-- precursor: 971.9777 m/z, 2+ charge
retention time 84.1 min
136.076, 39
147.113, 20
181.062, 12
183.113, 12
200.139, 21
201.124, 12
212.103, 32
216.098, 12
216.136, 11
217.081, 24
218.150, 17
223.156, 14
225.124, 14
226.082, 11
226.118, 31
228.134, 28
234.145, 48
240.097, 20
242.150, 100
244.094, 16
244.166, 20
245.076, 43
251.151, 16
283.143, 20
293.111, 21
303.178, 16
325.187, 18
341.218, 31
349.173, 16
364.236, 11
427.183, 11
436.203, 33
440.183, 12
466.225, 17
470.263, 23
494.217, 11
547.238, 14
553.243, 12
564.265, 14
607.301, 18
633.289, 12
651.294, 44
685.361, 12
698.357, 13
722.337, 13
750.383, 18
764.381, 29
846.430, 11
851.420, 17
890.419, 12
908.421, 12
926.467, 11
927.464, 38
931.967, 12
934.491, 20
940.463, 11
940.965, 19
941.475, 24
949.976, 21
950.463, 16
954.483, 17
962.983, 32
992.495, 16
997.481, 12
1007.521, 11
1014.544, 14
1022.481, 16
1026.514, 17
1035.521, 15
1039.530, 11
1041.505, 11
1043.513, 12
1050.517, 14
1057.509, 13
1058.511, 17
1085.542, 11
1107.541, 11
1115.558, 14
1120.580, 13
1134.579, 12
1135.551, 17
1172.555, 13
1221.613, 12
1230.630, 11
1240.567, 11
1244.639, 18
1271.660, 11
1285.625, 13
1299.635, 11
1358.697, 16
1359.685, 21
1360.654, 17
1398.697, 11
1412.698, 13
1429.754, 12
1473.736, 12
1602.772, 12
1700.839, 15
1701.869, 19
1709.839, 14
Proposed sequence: LQVELDSVTGLLSQSDSK + an aluminium ion in place of three protons (+23.958 Da) (site open)
Probability correct: 90%
From protein: Myosin-9 (Myh9, Q8VDD5)
Protein positions: 1278-1295
Species: Mus musculus
Fragment annotation: 147.113 -> y1, 216.136 -> y2-H2O, 225.124 -> b2-NH3, 234.145 -> y2, 242.150 -> b2, 341.218 -> b3, 349.173 -> y3, 436.203 -> y4, 466.225 -> a4, 494.217 -> b4, 547.238 -> y5-NH3, 564.265 -> y5, 607.301 -> b5, 633.289 -> y6-H2O, 651.294 -> y6, 722.337 -> b6, 764.381 -> y7, 851.420 -> y16(2+), 890.419 -> b8-H2O, 908.421 -> b8, 934.491 -> y9, 962.983 -> prec-H2O(2+), 1035.521 -> y10, 1134.579 -> y11, 1221.613 -> y12, 1602.772 -> y15, 1709.839 -> b16

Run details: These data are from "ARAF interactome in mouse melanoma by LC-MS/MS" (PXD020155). Organism: Mus musculus. Experimental condition: strain: NRAS-mutated mouse melanoma cells; material: cultured melanoma cells; medium: HAM F-12 with 10% fetal bovine serum; extract: anti-ARAF immunoprecipitation, on-bead tryptic digest. Enzymatic digestion was performed using trypsin. Instrument: Q Exactive HF-X; fragmentation: HCD.